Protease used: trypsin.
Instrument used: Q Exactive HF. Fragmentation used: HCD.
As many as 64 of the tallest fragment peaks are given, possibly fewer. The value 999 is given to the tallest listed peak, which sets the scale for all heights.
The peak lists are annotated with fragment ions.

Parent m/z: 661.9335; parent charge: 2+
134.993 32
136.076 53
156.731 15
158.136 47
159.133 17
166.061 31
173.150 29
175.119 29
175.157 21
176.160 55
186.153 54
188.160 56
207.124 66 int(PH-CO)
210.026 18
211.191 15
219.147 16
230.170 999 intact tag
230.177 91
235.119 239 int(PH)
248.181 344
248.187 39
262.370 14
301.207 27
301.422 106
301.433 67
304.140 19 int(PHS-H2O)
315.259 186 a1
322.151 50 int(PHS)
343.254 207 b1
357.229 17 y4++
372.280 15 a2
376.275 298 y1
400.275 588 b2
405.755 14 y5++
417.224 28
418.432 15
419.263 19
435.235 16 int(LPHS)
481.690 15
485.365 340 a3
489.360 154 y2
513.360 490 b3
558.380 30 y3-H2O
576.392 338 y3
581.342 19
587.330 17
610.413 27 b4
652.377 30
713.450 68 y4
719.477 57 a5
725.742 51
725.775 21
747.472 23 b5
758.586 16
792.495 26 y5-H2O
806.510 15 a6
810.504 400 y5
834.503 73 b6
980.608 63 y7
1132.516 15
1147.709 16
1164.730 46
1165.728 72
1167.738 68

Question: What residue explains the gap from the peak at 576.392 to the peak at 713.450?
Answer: The gap comes to 137.058. The residue that fits is histidine (H), residue mass 137.059.

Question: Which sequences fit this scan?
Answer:
1) (tmt)-IGLPHSIK(tmt) - 99%

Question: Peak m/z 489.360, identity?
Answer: That's y2 at m/z 489.360, in other words the last 2 residues (IK), charge 1+.